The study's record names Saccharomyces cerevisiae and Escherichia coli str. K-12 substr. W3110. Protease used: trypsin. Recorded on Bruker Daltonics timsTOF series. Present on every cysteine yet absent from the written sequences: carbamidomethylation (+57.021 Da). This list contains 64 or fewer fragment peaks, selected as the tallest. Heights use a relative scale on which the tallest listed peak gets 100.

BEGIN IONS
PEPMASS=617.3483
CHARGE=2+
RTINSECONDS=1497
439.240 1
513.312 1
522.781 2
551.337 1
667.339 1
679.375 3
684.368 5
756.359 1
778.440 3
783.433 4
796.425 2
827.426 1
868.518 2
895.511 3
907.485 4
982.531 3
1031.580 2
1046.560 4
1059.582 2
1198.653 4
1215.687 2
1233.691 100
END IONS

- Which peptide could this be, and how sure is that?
  GLREVEVIYR [99%]

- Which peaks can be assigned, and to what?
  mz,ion
667.339,b6-NH3
679.375,y5
684.368,b6
778.440,y6
783.433,b7
907.485,y7
1031.580,a9
1046.560,y8-NH3
1059.582,b9
1233.691,prec

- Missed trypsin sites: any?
  1, C-terminal to R3.

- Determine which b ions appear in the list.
  b6, b7 and b9.